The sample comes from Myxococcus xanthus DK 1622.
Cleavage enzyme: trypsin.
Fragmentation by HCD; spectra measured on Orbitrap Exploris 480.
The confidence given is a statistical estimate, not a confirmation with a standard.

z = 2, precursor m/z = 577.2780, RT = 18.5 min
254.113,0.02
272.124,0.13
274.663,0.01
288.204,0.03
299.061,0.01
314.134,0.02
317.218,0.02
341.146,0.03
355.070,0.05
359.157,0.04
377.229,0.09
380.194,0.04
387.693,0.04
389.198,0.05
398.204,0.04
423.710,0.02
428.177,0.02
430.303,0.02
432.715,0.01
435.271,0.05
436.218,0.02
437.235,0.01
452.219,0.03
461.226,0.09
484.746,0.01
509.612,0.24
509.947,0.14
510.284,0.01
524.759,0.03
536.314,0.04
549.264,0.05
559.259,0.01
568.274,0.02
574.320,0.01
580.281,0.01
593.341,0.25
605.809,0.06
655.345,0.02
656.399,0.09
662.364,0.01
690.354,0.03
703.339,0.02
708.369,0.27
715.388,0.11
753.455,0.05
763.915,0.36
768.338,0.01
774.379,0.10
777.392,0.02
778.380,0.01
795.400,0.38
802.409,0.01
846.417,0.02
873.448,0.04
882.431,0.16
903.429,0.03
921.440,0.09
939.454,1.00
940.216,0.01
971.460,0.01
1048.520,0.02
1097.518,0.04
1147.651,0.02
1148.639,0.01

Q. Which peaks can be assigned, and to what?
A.
mz,ion
939.454,y9+
795.400,y7+
708.369,y6+
593.341,y5+
882.431,y8+
272.124,b3+
461.226,y9-H2O++
921.440,y9-H2O+
389.198,y7-H2O++
435.271,y3+
398.204,y7++
359.157,b4+
288.204,y2+
690.354,y6-H2O+
341.146,b4-H2O+
568.274,prec-H2O++
777.392,y7-H2O+
428.177,b5-H2O+
254.113,b3-H2O+
778.380,y7-NH3+
432.715,y8-H2O++

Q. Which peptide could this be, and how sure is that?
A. DVGSSN[+0.9840]GTFIR, probability 0.99

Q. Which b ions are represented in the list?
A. b3 and b4.

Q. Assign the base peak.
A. m/z 939.454 is due to y9+, that is, the last 9 residues (GSSNGTFIR), charge 1+.

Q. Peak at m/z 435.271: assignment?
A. Peak m/z 435.271 -> y3+: the last 3 residues (FIR), charge 1+.

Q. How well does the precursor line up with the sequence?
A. The expected m/z is 577.2778, making the error +0.3 ppm.